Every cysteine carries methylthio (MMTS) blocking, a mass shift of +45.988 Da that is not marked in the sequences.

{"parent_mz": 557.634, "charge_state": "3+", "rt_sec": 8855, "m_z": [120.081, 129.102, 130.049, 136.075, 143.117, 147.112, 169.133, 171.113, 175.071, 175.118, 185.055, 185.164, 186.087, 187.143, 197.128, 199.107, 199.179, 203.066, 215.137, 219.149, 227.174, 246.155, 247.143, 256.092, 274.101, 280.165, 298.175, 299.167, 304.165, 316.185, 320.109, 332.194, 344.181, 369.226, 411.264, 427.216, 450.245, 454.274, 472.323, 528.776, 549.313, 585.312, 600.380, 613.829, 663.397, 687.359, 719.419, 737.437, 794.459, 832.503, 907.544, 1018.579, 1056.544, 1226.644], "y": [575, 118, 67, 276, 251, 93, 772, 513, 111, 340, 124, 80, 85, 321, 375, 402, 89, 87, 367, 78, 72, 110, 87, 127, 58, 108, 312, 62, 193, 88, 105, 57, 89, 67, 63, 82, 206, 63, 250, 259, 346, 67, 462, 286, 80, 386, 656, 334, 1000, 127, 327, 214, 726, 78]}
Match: TPVFGICLGHQLIAR, probability 99%
Modifications: only the fixed ones
Chemical formula: C75H123N21O18S2
Explained intensity: 67%
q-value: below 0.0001
Protein match: Multifunctional protein URA2 (URA2, P07259)
Protein's organism: Saccharomyces cerevisiae
Order not shown by the fragments: T1-P2
Annotation: 175.118: y1+ +R, 246.155: y2+ +A, 472.323: y4+ +LI, 600.380: y5+ +Q, 737.437: y6+ +H, 369.226: y6++, 794.459: y7+ +G, 907.544: y8+ +L, 454.274: y8++, 1056.544: y9+ +C, 528.776: y9++, 585.312: y10++ +I, 1226.644: y11+ +G, 613.829: y11++, 687.359: y12++ +F, 199.107: b2+ +TP, 298.175: b3+ +V, 280.165: b3-H2O+, 171.113: a2+, 169.133: internal PV-CO, 197.128: internal PV, 199.179: internal LI-CO, 219.149: internal VF-CO, 227.174: internal LI, 247.143: internal VF, 304.165: internal VFG, 320.109: internal GIC, 120.081: imm. F

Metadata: Sample from Saccharomyces cerevisiae. Sample conditions: material: whole cell lysate, affinity pulldown eluate; medium: YPD; time: mid-exponential phase. Digestion enzyme: trypsin. Tandem mass spectra were obtained on Q Exactive.